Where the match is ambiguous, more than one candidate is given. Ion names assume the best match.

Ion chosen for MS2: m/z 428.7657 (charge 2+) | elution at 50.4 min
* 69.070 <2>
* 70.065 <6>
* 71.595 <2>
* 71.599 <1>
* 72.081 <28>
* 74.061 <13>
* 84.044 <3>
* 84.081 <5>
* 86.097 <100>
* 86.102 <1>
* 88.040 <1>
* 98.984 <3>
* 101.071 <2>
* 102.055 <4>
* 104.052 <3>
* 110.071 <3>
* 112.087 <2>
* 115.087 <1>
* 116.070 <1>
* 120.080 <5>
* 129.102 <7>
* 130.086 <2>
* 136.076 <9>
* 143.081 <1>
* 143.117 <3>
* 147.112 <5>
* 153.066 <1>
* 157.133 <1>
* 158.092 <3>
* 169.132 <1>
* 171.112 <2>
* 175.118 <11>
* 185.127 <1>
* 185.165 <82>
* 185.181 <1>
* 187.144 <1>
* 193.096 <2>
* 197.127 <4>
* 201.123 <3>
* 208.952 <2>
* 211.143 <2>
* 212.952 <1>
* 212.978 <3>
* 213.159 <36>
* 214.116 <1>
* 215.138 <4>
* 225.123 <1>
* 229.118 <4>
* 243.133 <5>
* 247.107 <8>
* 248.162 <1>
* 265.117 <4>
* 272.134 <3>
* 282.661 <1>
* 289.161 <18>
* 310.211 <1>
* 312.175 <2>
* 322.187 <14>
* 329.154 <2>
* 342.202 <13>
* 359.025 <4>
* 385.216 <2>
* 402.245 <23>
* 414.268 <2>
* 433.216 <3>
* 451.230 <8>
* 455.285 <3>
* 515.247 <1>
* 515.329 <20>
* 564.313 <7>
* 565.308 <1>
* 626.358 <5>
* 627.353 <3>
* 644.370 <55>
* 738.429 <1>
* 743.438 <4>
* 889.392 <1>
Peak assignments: V immonium = 72.081 | E-H2O immonium = 84.044 | L/I immonium = 86.097 | E immonium = 102.055 | R-NH3 immonium = 112.087 | internal IG-CO = 143.117 | y1-NH3 = 158.092 | internal IG = 171.112 | y1 = 175.118 | a2 = 185.165 | internal VE-CO = 201.123 | b2 = 213.159 | internal EI-CO = 215.138 | internal EI-H2O = 225.123 | internal VE = 229.118 | internal EI = 243.133 | y3-NH3 = 272.134 | y3 = 289.161 | b3 = 342.202 | y4-NH3 = 385.216 | y4 = 402.245 | b4 = 455.285 | y5 = 515.329 | y6-H2O = 626.358 | y6 = 644.370 | y7 = 743.438
Ranking:
- LVEIIGGR - 0.99
Mods: none
Formula: C38H69N11O11
Matched intensity: 73%
Bonds covered: 6 of 7
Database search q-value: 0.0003
From protein: Ethylmalonyl-CoA decarboxylase (ECHDC1, Q2HJD5)

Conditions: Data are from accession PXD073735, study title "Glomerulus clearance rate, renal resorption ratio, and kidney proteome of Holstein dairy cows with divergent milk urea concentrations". Organism(s): Bos taurus. Conditions of this sample: strain: German Holstein; material: kidney cortex and medulla; medium: total mixed ration, 15% crude protein. Proteins were proteolysed with trypsin. Analysis was carried out on Q Exactive HF.